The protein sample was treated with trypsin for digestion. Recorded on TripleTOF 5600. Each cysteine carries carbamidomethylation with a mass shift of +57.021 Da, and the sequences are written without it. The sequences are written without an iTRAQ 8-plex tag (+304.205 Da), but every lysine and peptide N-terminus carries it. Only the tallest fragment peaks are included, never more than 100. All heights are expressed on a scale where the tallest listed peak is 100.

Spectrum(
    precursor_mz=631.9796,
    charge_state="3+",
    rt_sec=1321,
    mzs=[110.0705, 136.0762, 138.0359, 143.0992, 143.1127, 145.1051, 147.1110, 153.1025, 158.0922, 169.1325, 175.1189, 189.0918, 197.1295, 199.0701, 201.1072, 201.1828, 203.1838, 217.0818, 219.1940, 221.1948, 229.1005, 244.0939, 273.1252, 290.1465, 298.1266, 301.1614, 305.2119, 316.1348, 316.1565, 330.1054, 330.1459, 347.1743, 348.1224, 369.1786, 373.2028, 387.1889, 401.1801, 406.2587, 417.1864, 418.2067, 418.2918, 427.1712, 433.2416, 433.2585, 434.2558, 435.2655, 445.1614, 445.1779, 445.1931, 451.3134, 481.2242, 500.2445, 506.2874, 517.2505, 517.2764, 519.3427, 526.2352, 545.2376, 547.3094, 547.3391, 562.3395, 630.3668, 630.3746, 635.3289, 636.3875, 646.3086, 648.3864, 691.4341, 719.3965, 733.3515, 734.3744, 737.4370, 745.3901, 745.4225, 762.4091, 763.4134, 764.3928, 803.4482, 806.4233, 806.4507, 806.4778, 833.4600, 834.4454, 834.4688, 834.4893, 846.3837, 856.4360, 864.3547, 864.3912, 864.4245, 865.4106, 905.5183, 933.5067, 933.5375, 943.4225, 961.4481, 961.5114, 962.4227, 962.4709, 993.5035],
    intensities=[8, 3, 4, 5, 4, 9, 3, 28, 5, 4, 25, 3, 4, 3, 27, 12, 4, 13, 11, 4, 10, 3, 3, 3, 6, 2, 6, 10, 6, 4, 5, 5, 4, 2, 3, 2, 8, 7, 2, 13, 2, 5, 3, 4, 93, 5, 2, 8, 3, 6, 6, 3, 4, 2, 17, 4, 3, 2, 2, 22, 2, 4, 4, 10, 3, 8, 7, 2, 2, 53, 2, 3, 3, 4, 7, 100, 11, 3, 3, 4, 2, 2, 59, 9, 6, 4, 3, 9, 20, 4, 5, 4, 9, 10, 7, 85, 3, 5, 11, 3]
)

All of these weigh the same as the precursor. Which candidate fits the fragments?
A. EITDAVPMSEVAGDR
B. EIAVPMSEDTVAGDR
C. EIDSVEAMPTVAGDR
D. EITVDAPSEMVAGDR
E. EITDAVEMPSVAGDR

(A)
Matched b and y ions stand at 16 for A, 8 for B, 7 for C, 12 for D and 13 for E.

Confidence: 99%
Peak identities:
158.0922,y1-NH3
169.1325,VP-CO internal
175.1189,y1
197.1295,VP internal
199.0701,TD-H2O internal
201.1072,PM-CO internal
217.0818,TD internal
229.1005,PM internal
244.0939,AGD internal
290.1465,y2
305.2119,whole tag
316.1348,PMS internal
330.1459,y3-NH3
347.1743,y3
348.1224,MSE internal
387.1889,TDAV internal
401.1801,y4-NH3
406.2587,a1
418.2067,y4
434.2558,b1
445.1779,PMSE internal
481.2242,y9++
500.2445,y5-NH3
517.2764,y5
519.3427,a2
547.3391,b2
630.3746,b3-H2O
646.3086,y6
648.3864,b3
733.3515,y7
745.3901,b4-H2O
763.4134,b4
834.4454,b5
846.3837,y8-H2O
864.3912,y8
933.5067,b6
943.4225,y9-H2O
961.4481,y9